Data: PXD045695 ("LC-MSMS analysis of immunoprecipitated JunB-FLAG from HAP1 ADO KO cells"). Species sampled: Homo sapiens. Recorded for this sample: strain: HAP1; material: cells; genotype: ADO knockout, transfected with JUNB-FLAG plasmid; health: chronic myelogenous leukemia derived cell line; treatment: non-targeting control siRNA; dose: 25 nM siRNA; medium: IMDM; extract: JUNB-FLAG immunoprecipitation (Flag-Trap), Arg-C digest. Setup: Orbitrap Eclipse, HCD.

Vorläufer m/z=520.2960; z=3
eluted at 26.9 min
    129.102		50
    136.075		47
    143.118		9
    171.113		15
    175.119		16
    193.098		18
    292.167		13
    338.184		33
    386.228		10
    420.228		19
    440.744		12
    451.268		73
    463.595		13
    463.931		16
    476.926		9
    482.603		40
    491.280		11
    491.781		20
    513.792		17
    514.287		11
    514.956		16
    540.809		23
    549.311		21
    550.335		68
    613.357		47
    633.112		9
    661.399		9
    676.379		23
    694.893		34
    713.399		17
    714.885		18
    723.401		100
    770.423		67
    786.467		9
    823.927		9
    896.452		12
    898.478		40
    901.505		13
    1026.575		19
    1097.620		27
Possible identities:
  LGYKAKQGYVIYR [very high, 99%]
Mods: none
Theoretical neutral mass: 1557.8667 Da
Precursor mass error: -0.4 ppm
Share of listed intensity explained: 76%
Backbone bonds with an ion: 12 of 12
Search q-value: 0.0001
Species: Homo sapiens
Order not shown by the fragments: none
Matched peaks:
175.119 y1
338.184 y2
451.268 y3
550.335 y4
713.399 y5
770.423 y6
898.478 y7
1026.575 y8
513.792 y8^2
1097.620 y9
549.311 y9^2
613.357 y10^2
694.893 y11^2
463.595 y11^3
723.401 y12^2
482.603 y12^3
171.113 b2
661.399 b6
714.885 y12-NH3^2
386.228 b7-H2O^2
143.118 a2
292.167 internal-YK
420.228 internal-GYKA
136.075 imm(Y)
463.931 y11^3 M+1